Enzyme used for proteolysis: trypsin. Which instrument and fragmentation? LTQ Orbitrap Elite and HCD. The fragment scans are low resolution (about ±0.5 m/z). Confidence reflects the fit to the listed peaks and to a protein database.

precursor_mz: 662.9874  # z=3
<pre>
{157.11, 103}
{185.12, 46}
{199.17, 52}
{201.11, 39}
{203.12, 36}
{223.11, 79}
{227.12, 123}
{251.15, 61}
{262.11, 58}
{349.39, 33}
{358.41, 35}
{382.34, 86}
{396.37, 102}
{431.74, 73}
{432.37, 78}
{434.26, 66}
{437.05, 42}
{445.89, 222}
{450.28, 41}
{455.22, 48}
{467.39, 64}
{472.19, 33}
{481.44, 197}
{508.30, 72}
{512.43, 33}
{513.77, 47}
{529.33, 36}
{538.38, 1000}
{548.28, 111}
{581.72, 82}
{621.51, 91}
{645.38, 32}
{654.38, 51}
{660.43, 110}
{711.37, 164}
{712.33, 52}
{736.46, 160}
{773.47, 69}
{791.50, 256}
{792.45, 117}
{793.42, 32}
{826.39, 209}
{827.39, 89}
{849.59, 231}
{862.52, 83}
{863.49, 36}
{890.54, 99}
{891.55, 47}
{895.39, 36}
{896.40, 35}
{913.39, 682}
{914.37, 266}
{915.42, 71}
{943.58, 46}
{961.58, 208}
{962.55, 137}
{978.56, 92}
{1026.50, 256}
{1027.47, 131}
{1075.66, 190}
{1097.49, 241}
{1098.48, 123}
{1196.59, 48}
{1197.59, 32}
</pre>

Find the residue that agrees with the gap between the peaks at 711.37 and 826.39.
Delta = 115.02; match: aspartate (D) (residue mass 115.03).

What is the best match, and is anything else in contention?
YGKTPLMVAISDYNGDDK - 0.99

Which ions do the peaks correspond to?
b2-H2O+ 203.12
y2+ 262.11
b7++ 396.37
b4-H2O+ 432.37
y4+ 434.26
b8++ 445.89
b4+ 450.28
b9++ 481.44
y9++ 513.77
y5+ 548.28
b11++ 581.72
b6+ 660.43
y6+ 711.37
y6+ iso1 712.33
b7-H2O+ 773.47
b7+ 791.50
b7+ iso1 792.45
y7+ 826.39
y7+ iso1 827.39
a8+ 862.52
b8+ 890.54
b8+ iso1 891.55
y8-H2O+ 895.39
y8+ 913.39
y8+ iso1 914.37
b9-H2O+ 943.58
b9+ 961.58
b9+ iso1 962.55
y9+ 1026.50
y9+ iso1 1027.47
y10+ 1097.49
y10+ iso1 1098.48
y11+ 1196.59
y11+ iso1 1197.59

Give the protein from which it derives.
Ankyrin (Ccel_1493, B8I220, Ruminiclostridium cellulolyticum), residues 73 to 90.

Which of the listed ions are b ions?
b4, b6, b7, b8, b9 and b11.

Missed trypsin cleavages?
1 missed, following K3.